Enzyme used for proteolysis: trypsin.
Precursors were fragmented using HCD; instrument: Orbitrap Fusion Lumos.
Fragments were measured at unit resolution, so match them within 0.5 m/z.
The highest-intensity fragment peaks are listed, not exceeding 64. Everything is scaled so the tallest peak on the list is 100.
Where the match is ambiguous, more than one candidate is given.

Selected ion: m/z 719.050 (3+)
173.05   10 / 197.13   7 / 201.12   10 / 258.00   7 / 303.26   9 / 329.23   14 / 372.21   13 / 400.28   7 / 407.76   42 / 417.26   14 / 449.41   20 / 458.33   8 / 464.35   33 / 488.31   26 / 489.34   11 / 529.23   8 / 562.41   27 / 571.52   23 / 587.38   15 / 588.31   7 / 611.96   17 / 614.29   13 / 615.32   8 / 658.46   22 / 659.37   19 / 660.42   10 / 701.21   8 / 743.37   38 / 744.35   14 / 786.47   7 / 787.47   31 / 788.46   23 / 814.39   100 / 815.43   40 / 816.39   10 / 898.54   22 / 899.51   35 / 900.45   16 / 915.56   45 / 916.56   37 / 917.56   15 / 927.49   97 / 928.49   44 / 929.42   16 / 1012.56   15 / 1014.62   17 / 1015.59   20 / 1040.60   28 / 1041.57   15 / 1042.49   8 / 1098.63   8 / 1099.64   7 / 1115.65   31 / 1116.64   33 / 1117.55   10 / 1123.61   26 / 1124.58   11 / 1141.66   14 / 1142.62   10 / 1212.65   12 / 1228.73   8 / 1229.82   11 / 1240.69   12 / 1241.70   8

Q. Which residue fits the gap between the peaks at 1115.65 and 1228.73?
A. gap=113.08; residue=leucine or isoleucine (L/I); residue mass=113.08

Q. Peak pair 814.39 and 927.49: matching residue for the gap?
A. Gap of 113.10 observed, consistent with residue mass 113.08 for leucine or isoleucine (L/I).

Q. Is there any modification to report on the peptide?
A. No modifications to list.

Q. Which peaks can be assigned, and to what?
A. [(303.26, "y3+ +GVK"), (417.26, "y4+ +N"), (488.31, "y5+ +A"), (587.38, "y6+ +V"), (658.46, "y7+ +A"), (787.47, "y8+ +E"), (915.56, "y9+ +Q"), (458.33, "y9++"), (1014.62, "y10+ +V"), (1115.65, "y11+ +T"), (1228.73, "y12+ +I"), (614.29, "b6+"), (743.37, "b7+ +E"), (372.21, "b7++"), (814.39, "b8+ +A"), (407.76, "b8++"), (927.49, "b9+ +I"), (464.35, "b9++"), (1040.60, "b10+ +I"), (1141.66, "b11+ +T"), (571.52, "b11++"), (1240.69, "b12+ +V"), (400.28, "y4-NH3+"), (898.54, "y9-NH3+"), (1098.63, "y11-NH3+"), (1123.61, "b11-H2O+"), (562.41, "b11-H2O++"), (611.96, "b12-H2O++"), (329.23, "a3+"), (786.47, "a8+"), (899.51, "a9+ or y18++"), (489.34, "y5+ M+1"), (588.31, "y6+ M+1"), (744.35, "b7+ M+1"), (815.43, "b8+ M+1"), (928.49, "b9+ M+1"), (1041.57, "b10+ M+1"), (1124.58, "b11-H2O+ M+1"), (1142.62, "b11+ M+1"), (1241.70, "b12+ M+1")]

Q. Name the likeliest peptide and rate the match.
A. RAEGEAEAIITVQEAVANGVK [99%]

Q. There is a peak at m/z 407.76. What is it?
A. Identity of m/z 407.76: b8++ - the first 8 residues (RAEGEAEA), charge 2+.

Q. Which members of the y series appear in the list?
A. y3, y4, y5, y6, y7, y8, y9, y10, y11 and y12.

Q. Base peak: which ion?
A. The peak at m/z 814.39 belongs to b8+, i.e. the first 8 residues (RAEGEAEA), charge 1+.